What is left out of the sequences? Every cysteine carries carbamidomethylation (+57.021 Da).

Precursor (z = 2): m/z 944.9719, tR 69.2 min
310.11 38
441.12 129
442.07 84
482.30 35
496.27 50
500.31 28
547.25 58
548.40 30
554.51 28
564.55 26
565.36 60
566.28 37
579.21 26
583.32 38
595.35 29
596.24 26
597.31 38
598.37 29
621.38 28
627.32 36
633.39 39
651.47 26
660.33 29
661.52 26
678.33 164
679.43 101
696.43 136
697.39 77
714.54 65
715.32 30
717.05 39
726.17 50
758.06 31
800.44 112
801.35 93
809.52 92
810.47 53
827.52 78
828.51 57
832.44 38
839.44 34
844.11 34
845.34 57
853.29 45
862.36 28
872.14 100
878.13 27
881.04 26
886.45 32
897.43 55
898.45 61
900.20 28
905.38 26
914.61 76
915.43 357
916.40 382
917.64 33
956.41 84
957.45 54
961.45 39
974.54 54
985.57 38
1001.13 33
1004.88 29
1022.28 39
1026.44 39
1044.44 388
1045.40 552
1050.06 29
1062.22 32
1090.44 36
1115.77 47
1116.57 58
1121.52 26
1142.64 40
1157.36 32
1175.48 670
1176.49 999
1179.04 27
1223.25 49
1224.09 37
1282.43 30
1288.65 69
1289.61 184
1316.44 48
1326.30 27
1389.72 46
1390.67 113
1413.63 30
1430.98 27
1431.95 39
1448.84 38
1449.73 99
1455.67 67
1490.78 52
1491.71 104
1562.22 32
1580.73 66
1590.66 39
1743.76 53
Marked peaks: 310.11 y2, 441.12 y3, 800.44 y6, 915.43 y7, 1044.44 y8, 1175.48 y9, 1288.65 y10, 1389.72 y11, 1490.78 y12, 500.31 b5, 714.54 b7, 974.54 b9, 1448.84 b13, 897.43 y7-H2O, 898.45 y7-NH3, 1026.44 y8-H2O, 482.30 b5-H2O, 583.32 b6-H2O, 696.43 b7-H2O, 827.52 b8-H2O, 956.41 b9-H2O, 697.39 b7-H2O isotope, 957.45 b9-H2O isotope
Candidates, best first:
- TVVVTTIMES[Formyl]PYVMYK: 85%
- other: 15%
Modifications: formylation on S10
Error: -3.7 ppm
Share of listed intensity explained: 33%
Bond coverage: 9 of 15
Precursor neutral mass: 1887.929 Da
Stretches of unproven order: T1-V4, P11-V13, Y15-K16

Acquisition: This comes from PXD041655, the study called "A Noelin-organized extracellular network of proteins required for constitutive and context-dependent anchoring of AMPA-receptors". The study's record names Mus musculus and Rattus norvegicus. Sample conditions: method: Orbitrap Elite, nanoLC-MS/MS, CID top-10, positive; genotype: wild type; treatment: affinity purification with anti-His-tag antibody. The peptides result from digestion with trypsin. How were the ions fragmented? By CID. Fragment masses are of low resolution, good to about 0.5 m/z.